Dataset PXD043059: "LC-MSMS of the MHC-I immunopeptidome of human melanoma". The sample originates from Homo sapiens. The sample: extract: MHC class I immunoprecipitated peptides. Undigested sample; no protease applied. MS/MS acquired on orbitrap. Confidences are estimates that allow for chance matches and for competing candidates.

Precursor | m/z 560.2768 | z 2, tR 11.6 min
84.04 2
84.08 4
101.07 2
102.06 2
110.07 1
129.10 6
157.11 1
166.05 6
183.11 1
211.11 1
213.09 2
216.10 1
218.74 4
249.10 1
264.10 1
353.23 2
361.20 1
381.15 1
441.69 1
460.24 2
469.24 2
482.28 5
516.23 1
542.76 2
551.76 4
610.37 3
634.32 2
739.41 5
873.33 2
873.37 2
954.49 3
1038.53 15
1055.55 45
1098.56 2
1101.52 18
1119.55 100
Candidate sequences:
#1 RPVEKESQM[+15.9949]	good, 90%
PTMs: oxidation on M9
Molecular formula: C45H78N14O17S
Calculated mass: 1118.5390 Da
Matched intensity: 56%
Order taken from the database: R1-V3, S7-Q8
Assignments: 166.05 (y1+), 381.15 (y3+), 353.23 (b3+), 482.28 (b4+), 610.37 (b5+), 739.41 (b6+), 954.49 (b8+), 361.20 (b6-H2O++), 469.24 (b8-NH3++), 551.76 (precursor-NH3++), 1119.55 (precursor+), 84.04 (Imm-E-H2O), 84.08 (Imm-K-NH3), 101.07 (Imm-Q), 102.06 (Imm-E)